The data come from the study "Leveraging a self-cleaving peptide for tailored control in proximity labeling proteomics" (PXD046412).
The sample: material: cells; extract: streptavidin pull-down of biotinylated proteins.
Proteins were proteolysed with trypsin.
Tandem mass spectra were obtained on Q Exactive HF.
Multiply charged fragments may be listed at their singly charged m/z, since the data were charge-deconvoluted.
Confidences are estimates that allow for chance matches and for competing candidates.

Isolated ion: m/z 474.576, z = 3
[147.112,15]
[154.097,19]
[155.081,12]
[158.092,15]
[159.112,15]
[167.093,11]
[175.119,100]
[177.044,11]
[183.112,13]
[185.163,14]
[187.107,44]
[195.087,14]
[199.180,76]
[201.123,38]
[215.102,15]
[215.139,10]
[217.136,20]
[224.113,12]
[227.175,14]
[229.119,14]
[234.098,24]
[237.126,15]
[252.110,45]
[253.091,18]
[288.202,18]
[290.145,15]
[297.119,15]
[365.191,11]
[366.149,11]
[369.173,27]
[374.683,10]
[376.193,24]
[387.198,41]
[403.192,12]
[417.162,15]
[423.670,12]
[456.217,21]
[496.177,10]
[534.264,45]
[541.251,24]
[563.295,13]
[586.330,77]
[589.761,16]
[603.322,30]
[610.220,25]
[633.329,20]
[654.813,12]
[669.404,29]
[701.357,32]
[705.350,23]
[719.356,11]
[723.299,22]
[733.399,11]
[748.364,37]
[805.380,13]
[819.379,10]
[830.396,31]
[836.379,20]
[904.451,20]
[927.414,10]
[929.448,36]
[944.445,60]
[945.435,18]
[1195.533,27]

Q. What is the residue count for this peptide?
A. Peptide length = 13 residues.

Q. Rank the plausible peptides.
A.
1. LLGGHNEDLPSNR	secure, 99%

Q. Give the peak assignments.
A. 158.092 y1-17 | 175.119 y1 | 199.180 a2 | 227.175 b2 | 237.126 y4^2 | 252.110 internal GGH | 365.191 internal LGGH | 366.149 internal GGHN | 376.193 y3 | 456.217 y4-17 | 496.177 internal HNED | 541.251 y9^2 | 586.330 y5 | 589.761 y11-17^2 | 654.813 y12^2 | 701.357 y6 | 830.396 y7 | 836.379 b8 | 927.414 y8-17 | 944.445 y8 | 1195.533 y11

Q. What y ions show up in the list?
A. y1, y3, y4, y5, y6, y7, y8, y9, y11 and y12.